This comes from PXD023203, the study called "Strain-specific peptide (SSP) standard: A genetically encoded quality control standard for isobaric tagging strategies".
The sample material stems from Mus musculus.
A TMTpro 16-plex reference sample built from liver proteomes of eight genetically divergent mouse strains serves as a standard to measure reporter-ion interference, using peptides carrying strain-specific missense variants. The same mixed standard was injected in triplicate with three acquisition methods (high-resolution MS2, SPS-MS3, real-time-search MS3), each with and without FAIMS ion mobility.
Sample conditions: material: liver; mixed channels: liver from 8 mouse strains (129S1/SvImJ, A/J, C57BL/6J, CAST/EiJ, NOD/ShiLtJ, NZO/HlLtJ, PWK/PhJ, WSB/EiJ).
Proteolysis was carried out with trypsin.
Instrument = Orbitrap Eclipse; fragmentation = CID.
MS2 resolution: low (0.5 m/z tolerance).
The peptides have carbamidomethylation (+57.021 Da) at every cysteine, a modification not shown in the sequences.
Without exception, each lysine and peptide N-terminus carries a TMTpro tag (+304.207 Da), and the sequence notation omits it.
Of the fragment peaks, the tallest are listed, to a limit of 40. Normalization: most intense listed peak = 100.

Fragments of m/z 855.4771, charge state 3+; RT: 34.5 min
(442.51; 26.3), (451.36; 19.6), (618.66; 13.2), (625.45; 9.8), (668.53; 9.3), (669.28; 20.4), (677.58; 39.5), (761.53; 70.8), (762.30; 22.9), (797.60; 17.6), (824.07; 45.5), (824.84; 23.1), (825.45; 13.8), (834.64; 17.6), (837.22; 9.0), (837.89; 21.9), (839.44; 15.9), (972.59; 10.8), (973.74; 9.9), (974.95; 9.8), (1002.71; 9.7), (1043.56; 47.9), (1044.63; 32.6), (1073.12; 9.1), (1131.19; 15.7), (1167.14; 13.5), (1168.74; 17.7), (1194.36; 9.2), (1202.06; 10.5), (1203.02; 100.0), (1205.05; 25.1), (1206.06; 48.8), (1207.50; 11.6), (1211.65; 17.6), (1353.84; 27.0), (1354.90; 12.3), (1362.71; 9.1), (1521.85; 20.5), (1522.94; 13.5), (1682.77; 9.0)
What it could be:
* GQAGPEGAAPAPEEDKK - 0.90
Modifications: only the fixed ones | Elemental formula: C93[13C]21H185N23[15N]6O36 | Theoretical neutral mass: 2563.4064 Da | Error: +1.2 ppm | Protein match: Hypoxia up-regulated protein 1 (Hyou1, Q9JKR6) | Taxon: Mus musculus | Measured neutral mass: 2563.409 Da | Residues the ladder does not order: G1-A3, G4-A8, P10-A11, P12-D15
Explained peaks: 761.53 y8^2+; 1043.56 b9; 677.58 y6^2+; 1044.63 b9 iso1; 1353.84 y6; 442.51 y2^2+; 1521.85 y8; 451.36 y1; 1211.65 b11; 1522.94 y8 iso1; 1354.90 y6 iso1; 972.59 b8; 1002.71 y14^2+